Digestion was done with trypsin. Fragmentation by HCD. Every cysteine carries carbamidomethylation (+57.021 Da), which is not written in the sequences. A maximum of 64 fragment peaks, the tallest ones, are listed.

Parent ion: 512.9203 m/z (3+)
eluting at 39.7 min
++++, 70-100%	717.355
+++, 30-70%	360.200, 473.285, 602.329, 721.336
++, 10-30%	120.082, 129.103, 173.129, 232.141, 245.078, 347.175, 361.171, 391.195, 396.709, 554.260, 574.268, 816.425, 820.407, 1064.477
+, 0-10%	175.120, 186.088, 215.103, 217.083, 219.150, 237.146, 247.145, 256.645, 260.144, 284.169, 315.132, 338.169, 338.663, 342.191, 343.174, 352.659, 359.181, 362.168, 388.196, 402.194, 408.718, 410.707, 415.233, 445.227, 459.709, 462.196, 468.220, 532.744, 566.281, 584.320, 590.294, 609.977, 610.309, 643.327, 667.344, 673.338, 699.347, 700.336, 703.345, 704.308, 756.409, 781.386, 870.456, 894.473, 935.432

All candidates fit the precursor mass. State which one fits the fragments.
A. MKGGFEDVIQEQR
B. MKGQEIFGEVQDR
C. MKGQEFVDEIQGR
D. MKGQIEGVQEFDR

Select C (MKGQEFVDEIQGR). b and y ions matched in the spectrum: 3 for A, 5 for B, 21 for C and 4 for D.

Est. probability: 0.95
Peak identities: 120.08: immonium F, 175.12: y1, 186.09: GQ internal, 215.10: VD internal, 217.08: DE-CO internal, 219.15: FV-CO internal, 232.14: y2, 237.15: y4^2, 245.08: DE internal, 247.15: FV internal, 260.14: b2, 315.13: GQE internal, 342.19: y3-H2O, 343.17: y3-NH3, 352.66: b6-NH3^2, 359.18: y6^2, 360.20: y3, 361.17: b6^2, 402.19: b7-NH3^2, 408.72: y7^2, 410.71: b7^2, 445.23: b4, 459.71: b8-NH3^2, 468.22: b8^2, 473.29: y4, 532.74: b9^2, 574.27: b5, 584.32: y5-H2O, 602.33: y5, 699.35: y6-H2O, 704.31: b6-NH3, 717.36: y6, 721.34: b6, 816.43: y7, 820.41: b7, 935.43: b8, 1064.48: b9